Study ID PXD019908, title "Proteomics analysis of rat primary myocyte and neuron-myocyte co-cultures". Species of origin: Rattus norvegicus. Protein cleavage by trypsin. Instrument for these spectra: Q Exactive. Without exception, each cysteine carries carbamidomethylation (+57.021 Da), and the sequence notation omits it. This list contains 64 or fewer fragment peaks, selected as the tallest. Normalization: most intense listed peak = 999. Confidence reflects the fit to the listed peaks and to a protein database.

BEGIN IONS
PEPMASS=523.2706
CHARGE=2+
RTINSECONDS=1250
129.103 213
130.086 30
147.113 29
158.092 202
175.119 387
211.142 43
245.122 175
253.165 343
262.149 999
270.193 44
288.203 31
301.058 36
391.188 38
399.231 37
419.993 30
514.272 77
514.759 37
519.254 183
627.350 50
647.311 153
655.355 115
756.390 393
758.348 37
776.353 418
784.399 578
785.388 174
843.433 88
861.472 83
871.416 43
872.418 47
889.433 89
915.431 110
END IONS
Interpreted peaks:
| m/z | ion |
|---|---|
| 158.09 | y1-NH3 |
| 175.12 | y1 |
| 245.12 | y2-NH3 |
| 253.17 | b2-NH3 |
| 262.15 | y2 |
| 270.19 | b2 |
| 391.19 | y3 |
| 399.23 | b3 |
| 514.27 | precursor-H2O++ |
| 514.76 | precursor-NH3++ |
| 519.25 | y5 |
| 647.31 | y6 |
| 655.36 | b6 |
| 758.35 | y7-H2O |
| 776.35 | y7 |
| 784.40 | b7 |
| 843.43 | a8 |
| 871.42 | b8 |
| 872.42 | b8 iso1 |
| 915.43 | y8-NH3 |
Suggested sequence: LREQGAESR
Certainty: 99%
Mods: none | Elemental formula: C41H72N16O16 | Theoretical neutral mass: 1044.5312 Da | Share of listed intensity explained: 77% | Source protein: Lamina-associated polypeptide 2, isoform beta (Tmpo, Q62733) | Position in protein: 148-156 | Protein's organism: Rattus norvegicus | Stretches of unproven order: L1-R2, G5-A6